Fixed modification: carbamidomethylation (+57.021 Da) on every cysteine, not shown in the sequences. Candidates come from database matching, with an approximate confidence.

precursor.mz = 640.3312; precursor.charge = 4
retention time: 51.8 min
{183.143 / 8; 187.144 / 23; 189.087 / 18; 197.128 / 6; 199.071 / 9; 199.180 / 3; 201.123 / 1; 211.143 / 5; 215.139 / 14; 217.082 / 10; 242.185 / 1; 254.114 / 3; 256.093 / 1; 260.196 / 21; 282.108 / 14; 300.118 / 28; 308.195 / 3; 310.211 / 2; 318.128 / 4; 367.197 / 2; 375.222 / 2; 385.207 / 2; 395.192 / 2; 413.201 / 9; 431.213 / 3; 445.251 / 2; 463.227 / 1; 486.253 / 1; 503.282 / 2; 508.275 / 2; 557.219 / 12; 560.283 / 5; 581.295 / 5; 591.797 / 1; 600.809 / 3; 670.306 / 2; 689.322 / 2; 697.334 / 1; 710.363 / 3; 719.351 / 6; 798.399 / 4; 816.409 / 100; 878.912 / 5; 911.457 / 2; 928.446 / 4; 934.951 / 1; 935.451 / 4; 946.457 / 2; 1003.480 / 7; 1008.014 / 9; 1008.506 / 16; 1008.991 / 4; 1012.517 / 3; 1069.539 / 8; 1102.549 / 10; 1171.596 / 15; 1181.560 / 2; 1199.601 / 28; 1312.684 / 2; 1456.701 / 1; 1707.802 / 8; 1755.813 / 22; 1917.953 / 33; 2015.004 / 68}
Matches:
* DTTILPPLHDEKEGPVPSEQDLK, probability 99%
Elemental formula: C112H180N28O40; Monoisotopic mass: 2557.2912 Da; Precursor error: +1.8 ppm; Protein: Uncharacterized protein (SMACR_07792, A0A8S8ZM22); Measured neutral mass: 2557.296 Da
Peak labels: TI-CO internal 187.144, a2 189.087, PV internal 197.128, b2-H2O 199.071, LP internal 211.143, TI internal 215.139, b2 217.082, y2-H2O 242.185, y2 260.196, b3-H2O 300.118, LPP internal 308.195, b3 318.128, y3 375.222, b4-H2O 413.201, b4 431.213, PLHD internal 463.227, y4-NH3 486.253, y4 503.282, PSEQD internal 557.219, PPLHD internal 560.283, PSEQDL internal 670.306, PPLHDE internal 689.322, y6 719.351, y7-H2O 798.399, y7 816.409, y18^2 1008.014, y9 1012.517, y10 1069.539, y11-NH3 1181.560, y15 1707.802, y17 1917.953, y18 2015.004

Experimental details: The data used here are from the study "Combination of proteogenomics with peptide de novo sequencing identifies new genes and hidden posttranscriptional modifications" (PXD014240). Organism of origin: Sordaria macrospora. Conditions of this sample: strain: R19027 (wild type); genotype: wild type; genome: PRJNA391581; material: mycelium; time: 7 days; medium: BMM liquid medium; method: trypsin digestion, pH 8. Digestion: trypsin.